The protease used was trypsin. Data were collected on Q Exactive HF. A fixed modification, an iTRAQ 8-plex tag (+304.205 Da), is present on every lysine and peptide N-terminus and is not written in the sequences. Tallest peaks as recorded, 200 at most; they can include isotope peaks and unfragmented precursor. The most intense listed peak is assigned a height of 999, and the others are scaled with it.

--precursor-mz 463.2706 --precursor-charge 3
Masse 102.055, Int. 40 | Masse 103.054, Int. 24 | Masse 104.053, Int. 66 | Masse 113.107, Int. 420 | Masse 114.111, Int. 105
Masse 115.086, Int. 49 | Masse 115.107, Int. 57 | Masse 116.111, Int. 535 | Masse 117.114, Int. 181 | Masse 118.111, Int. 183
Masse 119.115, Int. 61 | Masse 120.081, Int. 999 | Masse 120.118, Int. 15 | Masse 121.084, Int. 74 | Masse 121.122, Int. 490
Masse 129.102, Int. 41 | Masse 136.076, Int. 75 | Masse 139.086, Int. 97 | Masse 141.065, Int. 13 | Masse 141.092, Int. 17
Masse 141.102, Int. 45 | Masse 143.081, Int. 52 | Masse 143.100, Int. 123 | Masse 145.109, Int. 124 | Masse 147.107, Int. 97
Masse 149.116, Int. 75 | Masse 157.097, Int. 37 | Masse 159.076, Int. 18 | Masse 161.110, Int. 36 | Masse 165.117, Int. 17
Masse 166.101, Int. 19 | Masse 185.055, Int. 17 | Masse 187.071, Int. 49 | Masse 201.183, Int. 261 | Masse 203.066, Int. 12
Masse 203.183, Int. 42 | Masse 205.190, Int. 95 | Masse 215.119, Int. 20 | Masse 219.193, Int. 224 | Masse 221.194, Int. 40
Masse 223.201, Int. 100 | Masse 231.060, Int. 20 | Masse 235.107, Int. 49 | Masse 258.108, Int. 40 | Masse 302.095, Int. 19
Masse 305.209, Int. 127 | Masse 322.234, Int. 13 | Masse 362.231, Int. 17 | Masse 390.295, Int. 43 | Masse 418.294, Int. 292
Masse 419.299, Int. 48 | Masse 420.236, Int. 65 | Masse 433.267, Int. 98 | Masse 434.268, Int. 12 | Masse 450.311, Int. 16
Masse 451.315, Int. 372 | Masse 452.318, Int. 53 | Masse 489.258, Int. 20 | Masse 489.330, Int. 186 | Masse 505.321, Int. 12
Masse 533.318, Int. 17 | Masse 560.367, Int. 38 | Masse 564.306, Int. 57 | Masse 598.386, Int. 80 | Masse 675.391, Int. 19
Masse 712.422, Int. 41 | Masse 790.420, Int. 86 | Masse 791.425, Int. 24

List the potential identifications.
1. LAADDFK (very strong, 99%)

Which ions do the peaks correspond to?
reporter at 113.107, reporter at 114.111, reporter at 115.107, reporter at 116.111, reporter at 117.114, reporter at 118.111, reporter at 119.115, reporter at 120.118, reporter at 121.122, int AAD at 258.108, int ADD at 302.095, tag ion at 305.209, a1 at 390.295, b1 at 418.294, b1 iso1 at 419.299, y1 at 451.315, y1 iso1 at 452.318, b2 at 489.330, b3 at 560.367, y2 at 598.386, b4 at 675.391, b5 at 790.420, b5 iso1 at 791.425

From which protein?
Keratin, type I cytoskeletal 13-like (A0A3Q1G6B6), residues 158 to 164 (shared; other genes: 3).

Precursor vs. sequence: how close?
Calc. m/z 463.2729, error -4.9 ppm.

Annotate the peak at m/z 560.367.
m/z: 560.367 | Ion: b3 | Description: the first 3 residues (LAA), charge 1+